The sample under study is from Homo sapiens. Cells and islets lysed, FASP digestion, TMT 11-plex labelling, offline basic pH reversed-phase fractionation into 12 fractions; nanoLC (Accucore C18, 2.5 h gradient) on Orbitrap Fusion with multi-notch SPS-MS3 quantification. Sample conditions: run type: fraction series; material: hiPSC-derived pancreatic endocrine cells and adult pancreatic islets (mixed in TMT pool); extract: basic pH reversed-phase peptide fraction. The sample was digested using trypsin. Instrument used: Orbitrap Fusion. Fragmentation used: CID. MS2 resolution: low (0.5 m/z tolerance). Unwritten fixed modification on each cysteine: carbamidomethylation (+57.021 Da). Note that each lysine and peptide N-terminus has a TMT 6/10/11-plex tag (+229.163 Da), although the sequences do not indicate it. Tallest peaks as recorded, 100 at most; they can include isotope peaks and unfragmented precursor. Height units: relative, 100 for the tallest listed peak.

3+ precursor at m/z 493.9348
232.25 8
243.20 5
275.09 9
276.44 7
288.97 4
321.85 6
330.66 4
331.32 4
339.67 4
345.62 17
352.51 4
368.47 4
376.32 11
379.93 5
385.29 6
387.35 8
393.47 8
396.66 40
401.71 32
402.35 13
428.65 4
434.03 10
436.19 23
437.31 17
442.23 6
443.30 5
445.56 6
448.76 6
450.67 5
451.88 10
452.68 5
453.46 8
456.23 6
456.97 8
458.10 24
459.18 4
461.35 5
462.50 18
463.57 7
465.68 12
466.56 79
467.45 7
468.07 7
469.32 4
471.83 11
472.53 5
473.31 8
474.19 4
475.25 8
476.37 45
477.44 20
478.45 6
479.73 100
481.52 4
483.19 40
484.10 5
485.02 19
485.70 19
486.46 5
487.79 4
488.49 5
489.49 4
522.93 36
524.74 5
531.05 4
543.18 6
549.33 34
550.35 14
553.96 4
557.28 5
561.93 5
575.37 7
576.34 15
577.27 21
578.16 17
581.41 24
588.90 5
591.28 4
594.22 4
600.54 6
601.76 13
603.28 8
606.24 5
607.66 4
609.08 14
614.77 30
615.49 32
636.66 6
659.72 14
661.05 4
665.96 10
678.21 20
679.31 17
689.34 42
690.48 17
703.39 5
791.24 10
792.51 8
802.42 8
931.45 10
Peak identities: 436.19 is y3 +CTR, 549.33 is y4 +I, 275.09 is y4^2, 678.21 is y5 +E, 791.24 is y6 +L, 396.66 is y6^2, 576.34 is b3 +NTM, 689.34 is b4 +I, 802.42 is b5 +L, 401.71 is b5^2, 931.45 is b6 +E, 466.56 is b6^2, 522.93 is b7^2 +I, 550.35 is y4 isotope, 690.48 is b4 isotope
Sequences that fit:
- NTMILEICTR - 0.99
Mods: only the fixed ones
Theoretical neutral mass: 1478.7788 Da
Mass error: +2.5 ppm
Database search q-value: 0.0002
From protein: Complement C3 (C3, P01024)
Residues: 1382-1391
Observed mass: 1478.783 Da
Order taken from the database: N1-M3, C8-R10